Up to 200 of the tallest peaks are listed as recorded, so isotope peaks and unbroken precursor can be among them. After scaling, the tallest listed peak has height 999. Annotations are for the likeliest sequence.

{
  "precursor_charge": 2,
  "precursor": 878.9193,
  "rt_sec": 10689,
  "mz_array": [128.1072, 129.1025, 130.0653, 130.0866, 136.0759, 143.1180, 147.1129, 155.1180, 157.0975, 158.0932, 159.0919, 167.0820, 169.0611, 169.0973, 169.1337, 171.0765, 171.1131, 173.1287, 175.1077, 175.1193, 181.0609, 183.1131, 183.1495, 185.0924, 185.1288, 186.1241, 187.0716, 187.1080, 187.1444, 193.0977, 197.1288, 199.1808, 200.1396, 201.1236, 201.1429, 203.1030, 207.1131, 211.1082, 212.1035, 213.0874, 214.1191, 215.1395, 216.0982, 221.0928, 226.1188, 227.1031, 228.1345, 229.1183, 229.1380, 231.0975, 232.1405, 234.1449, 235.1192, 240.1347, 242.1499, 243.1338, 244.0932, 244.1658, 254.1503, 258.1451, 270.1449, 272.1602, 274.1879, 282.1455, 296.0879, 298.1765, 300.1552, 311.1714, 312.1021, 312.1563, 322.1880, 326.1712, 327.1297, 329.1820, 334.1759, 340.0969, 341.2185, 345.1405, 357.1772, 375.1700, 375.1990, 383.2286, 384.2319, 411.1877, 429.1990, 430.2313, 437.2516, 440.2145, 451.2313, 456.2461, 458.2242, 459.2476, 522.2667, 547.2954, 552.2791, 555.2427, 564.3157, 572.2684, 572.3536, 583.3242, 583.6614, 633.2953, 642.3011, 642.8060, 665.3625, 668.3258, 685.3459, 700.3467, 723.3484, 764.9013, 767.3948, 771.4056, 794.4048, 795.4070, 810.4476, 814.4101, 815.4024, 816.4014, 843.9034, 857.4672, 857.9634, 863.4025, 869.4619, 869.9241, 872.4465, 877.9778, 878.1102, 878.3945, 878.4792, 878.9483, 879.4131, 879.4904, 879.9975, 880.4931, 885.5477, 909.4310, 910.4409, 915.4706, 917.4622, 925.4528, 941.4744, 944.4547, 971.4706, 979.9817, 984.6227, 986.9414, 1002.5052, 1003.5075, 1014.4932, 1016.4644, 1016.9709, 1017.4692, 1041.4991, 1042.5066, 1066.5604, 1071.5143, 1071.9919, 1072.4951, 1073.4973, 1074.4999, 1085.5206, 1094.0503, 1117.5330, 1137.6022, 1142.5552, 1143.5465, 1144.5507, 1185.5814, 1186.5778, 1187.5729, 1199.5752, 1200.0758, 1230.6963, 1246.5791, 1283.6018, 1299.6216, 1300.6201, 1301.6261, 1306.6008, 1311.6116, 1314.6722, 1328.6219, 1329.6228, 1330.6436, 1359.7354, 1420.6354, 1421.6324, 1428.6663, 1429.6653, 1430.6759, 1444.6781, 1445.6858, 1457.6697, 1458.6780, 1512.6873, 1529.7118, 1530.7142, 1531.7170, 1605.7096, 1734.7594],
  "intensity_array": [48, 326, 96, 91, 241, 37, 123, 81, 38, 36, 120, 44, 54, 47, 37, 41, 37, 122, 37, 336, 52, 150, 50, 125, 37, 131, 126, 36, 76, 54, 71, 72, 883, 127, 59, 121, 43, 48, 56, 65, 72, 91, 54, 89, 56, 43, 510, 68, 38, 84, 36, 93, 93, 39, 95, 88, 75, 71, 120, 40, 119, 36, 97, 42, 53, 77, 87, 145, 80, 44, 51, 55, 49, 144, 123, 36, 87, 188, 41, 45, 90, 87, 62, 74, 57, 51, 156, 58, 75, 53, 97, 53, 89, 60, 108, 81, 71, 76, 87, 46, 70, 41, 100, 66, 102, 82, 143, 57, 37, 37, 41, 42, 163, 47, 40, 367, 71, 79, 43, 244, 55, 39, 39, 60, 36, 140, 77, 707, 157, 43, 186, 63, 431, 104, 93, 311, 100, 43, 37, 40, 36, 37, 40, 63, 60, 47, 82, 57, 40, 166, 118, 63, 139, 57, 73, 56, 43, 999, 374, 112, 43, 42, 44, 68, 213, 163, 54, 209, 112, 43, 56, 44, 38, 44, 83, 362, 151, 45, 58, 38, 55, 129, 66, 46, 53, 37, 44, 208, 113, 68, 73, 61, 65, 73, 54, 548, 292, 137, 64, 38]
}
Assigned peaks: 175.1193: y1 +R, 274.1879: y2 +V, 437.2516: y3 +Y, 552.2791: y4 +D, 665.3625: y5 +I, 794.4048: y6 +E, 909.4310: y7 +D, 1072.4951: y8 +Y, 1185.5814: y9 +I, 1299.6216: y10 +N, 1428.6663: y11 +E, 1529.7118: y12 +T, 228.1345: b2 +NI, 329.1820: b3 +T, 458.2242: b4 +E, 572.2684: b5 +N, 685.3459: b6 +I, 158.0932: y1-NH3, 1512.6873: y12-NH3, 211.1082: b2-NH3, 311.1714: b3-H2O, 312.1563: b3-NH3, 440.2145: b4-H2O, 555.2427: b5-NH3, 668.3258: b6-NH3, 200.1396: a2, 430.2313: a4, 869.9241: parent-H2O^2, 187.1444: internal-IT-CO, 197.1288: internal-IT-H2O, 201.1236: internal-ID-CO, 213.0874: internal-TE-H2O, 215.1395: internal-IT, 216.0982: internal-EN-CO, 229.1183: internal-ID, 231.0975: internal-TE, 243.1338: internal-EI, 244.0932: internal-EN, 327.1297: internal-TEN-H2O, 345.1405: internal-TEN, 357.1772: internal-ENI, 136.0759: Y immonium, 201.1429: a2 13C, 229.1380: b2 13C, 795.4070: y6 13C, 910.4409: y7 13C, 1073.4973: y8 13C, 1074.4999: y8 13C2, 1186.5778: y9 13C, 1187.5729: y9 13C2, 1300.6201: y10 13C, 1301.6261: y10 13C2, 1429.6653: y11 13C, 1430.6759: y11 13C2, 1530.7142: y12 13C, 1531.7170: y12 13C2
Suggested sequence: NITENIYDEIDYVR
Probability correct: 0.99
Modifications: none; Calculated mass: 1755.8315 Da; Precursor mass error: -4.3 ppm; Share of listed intensity explained: 44%; Protein's organism: Drosophila melanogaster; Observed mass: 1755.824 Da; Residues whose order the peaks leave open: N1-I2
Looks chimeric with: TTLSAQPSIENANYC[Nethylmaleimide]VLEDHFR (3+), giving 203.1030: b2, 322.1880: y2, 459.2476: y3, 816.4014: y6, 915.4706: y7, 1420.6354: y10, 1605.7096: y12, 1734.7594: y13

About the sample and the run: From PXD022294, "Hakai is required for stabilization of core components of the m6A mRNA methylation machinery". The biological material was derived from Drosophila melanogaster. Experimental condition: strain: S2R+; material: cells; genotype: control knockdown (lacZ dsRNA). Proteolysis: trypsin. For these measurements the instrument was Q Exactive Plus and fragmentation was done by HCD.